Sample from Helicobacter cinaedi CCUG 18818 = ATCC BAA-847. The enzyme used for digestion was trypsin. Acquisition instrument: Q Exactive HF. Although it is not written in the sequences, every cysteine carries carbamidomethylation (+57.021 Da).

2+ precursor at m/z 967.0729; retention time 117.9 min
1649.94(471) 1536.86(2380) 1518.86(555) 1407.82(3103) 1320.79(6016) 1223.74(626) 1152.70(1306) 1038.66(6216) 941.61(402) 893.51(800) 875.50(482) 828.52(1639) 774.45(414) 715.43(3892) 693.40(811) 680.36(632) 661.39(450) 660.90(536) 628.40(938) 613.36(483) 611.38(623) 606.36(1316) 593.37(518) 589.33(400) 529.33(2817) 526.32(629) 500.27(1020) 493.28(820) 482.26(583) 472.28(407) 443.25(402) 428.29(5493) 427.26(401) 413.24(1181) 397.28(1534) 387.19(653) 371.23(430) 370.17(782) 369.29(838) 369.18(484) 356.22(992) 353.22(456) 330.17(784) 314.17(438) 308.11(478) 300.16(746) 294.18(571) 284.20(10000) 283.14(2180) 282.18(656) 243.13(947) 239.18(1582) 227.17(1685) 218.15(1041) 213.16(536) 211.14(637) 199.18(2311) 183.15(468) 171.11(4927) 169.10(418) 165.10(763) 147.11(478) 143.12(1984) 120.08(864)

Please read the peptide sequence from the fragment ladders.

Precursor record: m/z 967.0729 | charge 2+ | neutral mass 1932.131 Da.

In the y series, reading runs from the C-terminus and begins at water plus a proton (19.018):
y1 147.11: +128.09 = K
y2 218.15: +71.04 = A
y4 428.29: +210.14 = a gap that may be L/I + P (this step gives no order)
y5 529.33: +101.04 = T
y6 628.40: +99.07 = V
y7 715.43: +87.03 = S
y8 828.52: +113.09 = L/I
y9 941.61: +113.09 = L/I
y10 1038.66: +97.05 = P
y11 1152.70: +114.04 = N
y12 1223.74: +71.04 = A
y13 1320.79: +97.05 = P
y14 1407.82: +87.03 = S
y15 1536.86: +129.04 = E
y16 1649.94: +113.08 = L/I
How far from the last y ion to MH+? 283.20 = a gap, left open

b series, read from the N-terminus, beginning at a proton (1.007):
b2 171.11: +170.10 = a gap that may be A + V, or G + L/I (this step gives no order)
b3 284.20: +113.09 = L/I
b4 397.28: +113.08 = L/I
b5 526.32: +129.04 = E
b6 613.36: +87.04 = S

Partial sequence: {170.10}LLESPANPLLSVT{210.14}AK. Read L as L or I.

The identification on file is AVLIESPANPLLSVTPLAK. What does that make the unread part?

- AV: calculated 170.106, observed 170.10
- PL: calculated 210.137, observed 210.14
Calculated mass 1932.130 Da; observed 1932.131 Da.

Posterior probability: 99%
Assignments: {"a2": 143.12, "y1": 147.11, "int(PA)": 169.10, "b2": 171.11, "int(PL-CO)": 183.15, "int(LI-CO)": 199.18, "int(PL)": 211.14, "int(VL)": 213.16, "y2": 218.15, "int(LI)": 227.17, "int(IE)": 243.13, "int(PLA)": 282.18, "int(PAN)": 283.14, "b3": 284.20, "int(IES)": 330.17, "int(LIE)": 356.22, "a4": 369.29, "int(SPAN)": 370.17, "b4": 397.28, "y4": 428.29, "int(LIES)": 443.25, "int(PANPL)": 493.28, "b5": 526.32, "y5": 529.33, "int(PANPLL)": 606.36, "y6-NH3": 611.38, "b6": 613.36, "y6": 628.40, "y13 2+": 660.90, "y7": 715.43, "y8": 828.52, "y9": 941.61, "y10": 1038.66, "y11": 1152.70, "y12": 1223.74, "y13": 1320.79, "y14": 1407.82, "y15-H2O": 1518.86, "y15": 1536.86, "y16": 1649.94}